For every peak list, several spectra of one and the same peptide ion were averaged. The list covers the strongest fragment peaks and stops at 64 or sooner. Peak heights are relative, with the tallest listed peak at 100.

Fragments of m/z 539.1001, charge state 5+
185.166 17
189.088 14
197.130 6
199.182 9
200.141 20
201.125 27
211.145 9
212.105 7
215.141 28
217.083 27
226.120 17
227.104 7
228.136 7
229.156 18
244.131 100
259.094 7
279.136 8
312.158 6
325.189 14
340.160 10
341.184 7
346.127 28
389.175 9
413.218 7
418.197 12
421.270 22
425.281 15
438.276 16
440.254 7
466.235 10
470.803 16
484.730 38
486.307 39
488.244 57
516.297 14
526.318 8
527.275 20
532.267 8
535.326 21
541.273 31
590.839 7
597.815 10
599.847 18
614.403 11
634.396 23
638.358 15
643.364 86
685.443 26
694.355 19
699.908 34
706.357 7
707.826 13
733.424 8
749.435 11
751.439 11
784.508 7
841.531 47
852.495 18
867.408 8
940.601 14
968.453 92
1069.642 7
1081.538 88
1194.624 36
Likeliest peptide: TGLRDYFDLLVISEEVGVAKPNKK
Assignment confidence: 99%
Modified residues: none | Chemical formula: C122H199N31O37 | Calculated mass: 2690.4643 Da | Explained intensity: 60% | Species: Escherichia coli
Annotation:
189.09  internal-SE-CO
200.14  internal-AK
201.13  internal-IS
212.11  internal-PN
217.08  internal-SE
228.14  internal-GVA
259.09  internal-EE
346.13  internal-SEE
421.27  y(8)++
470.80  y(9)++
484.73  b(8)++
486.31  y(4)
526.32  y(10)-H2O++
532.27  b(9)-H2O++
535.33  y(10)++
541.27  b(9)++
590.84  y(11)-H2O++
597.82  b(10)++
599.85  y(11)++
614.40  y(5)
643.36  y(12)++
685.44  y(6)
699.91  y(13)++
706.36  b(6)
749.44  y(14)++
784.51  y(7)
841.53  y(8)
940.60  y(9)
968.45  b(8)
1069.64  y(10)
1081.54  b(9)
1194.62  b(10)

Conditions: Sample: Escherichia coli. The fragments were produced by HCD.